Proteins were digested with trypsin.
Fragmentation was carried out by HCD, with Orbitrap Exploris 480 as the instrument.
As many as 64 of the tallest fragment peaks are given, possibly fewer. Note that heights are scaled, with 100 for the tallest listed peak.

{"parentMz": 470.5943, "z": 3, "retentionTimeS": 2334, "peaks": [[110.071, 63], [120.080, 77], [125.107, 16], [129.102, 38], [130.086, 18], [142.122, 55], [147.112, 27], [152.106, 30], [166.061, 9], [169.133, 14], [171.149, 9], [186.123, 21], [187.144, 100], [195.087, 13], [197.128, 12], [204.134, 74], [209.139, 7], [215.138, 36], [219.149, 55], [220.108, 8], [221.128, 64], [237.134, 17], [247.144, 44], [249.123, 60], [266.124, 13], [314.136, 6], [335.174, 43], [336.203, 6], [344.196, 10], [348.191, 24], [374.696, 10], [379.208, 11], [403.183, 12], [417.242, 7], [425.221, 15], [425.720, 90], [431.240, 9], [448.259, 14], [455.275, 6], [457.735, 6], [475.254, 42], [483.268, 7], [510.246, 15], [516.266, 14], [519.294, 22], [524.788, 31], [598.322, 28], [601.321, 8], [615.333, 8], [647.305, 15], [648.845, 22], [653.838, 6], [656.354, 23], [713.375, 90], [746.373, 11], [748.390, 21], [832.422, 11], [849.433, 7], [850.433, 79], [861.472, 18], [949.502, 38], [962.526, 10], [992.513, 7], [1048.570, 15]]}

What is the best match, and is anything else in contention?
LTFVVHGHALMGK
Certainty: very high, 99%

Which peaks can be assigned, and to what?
147.112	y1
204.134	y2
335.174	y3
448.259	y4
519.294	y5
656.354	y6
713.375	y7
850.433	y8
425.720	y8^2+
949.502	y9
475.254	y9^2+
1048.570	y10
524.788	y10^2+
598.322	y11^2+
648.845	y12^2+
215.138	b2
962.526	b9
129.102	y1-H2O
130.086	y1-NH3
186.123	y2-H2O
197.128	b2-H2O
344.196	b3-H2O
187.144	a2
195.087	int HG
209.139	int VH-CO
219.149	int FV-CO
221.128	int TF-CO
237.134	int VH
247.144	int FV
249.123	int TF
266.124	int GHA
336.203	int VVH
348.191	int TFV
379.208	int GHAL
403.183	int HGHA
483.268	int FVVH
110.071	H immonium
120.080	F immonium

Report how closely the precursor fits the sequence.
The calculated m/z comes out at 470.5956, for an error of -2.7 ppm.